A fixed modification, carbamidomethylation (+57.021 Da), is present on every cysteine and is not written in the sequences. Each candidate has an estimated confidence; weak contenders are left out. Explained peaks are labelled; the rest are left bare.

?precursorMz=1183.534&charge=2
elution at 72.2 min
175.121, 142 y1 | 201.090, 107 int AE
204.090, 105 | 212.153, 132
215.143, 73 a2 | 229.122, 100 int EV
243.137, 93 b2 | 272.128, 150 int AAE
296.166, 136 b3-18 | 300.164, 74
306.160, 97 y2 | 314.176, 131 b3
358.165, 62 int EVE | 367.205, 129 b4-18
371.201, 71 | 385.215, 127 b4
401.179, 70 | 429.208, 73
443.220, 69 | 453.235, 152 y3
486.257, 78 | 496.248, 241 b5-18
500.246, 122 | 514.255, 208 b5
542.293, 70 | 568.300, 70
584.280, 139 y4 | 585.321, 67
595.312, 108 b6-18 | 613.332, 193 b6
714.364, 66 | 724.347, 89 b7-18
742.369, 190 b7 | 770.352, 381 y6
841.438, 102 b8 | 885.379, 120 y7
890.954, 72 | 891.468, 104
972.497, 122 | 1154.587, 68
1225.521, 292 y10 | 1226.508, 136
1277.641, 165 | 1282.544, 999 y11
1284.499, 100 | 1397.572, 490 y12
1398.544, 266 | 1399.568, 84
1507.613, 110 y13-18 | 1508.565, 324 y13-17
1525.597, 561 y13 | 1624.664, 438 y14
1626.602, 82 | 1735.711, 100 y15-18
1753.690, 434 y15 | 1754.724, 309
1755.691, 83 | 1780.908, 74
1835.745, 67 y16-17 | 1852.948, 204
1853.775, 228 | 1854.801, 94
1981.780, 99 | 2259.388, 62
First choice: ELAAEVEVQDGPNEDGEMFMR
Posterior probability: 0.99
Molecular formula: C98H152N26O38S2; Monoisotopic mass: 2365.0202 Da; Intensity explained: 67%; Bond coverage: 16 of 20; Protein match: Cytochrome c1, heme protein, mitochondrial (CYC1, P08574); Residues: 147-167; Taxon: Homo sapiens; Order not shown by the fragments: E1-L2, P12-E14, G16-E17

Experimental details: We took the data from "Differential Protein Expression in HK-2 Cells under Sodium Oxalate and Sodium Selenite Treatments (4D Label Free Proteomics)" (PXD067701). Material from Homo sapiens was analysed. Conditions of this sample: strain: HK-2; material: cells; treatment: sodium oxalate. Digest: trypsin. The measurements used Q Exactive as the mass spectrometer and HCD for fragmentation.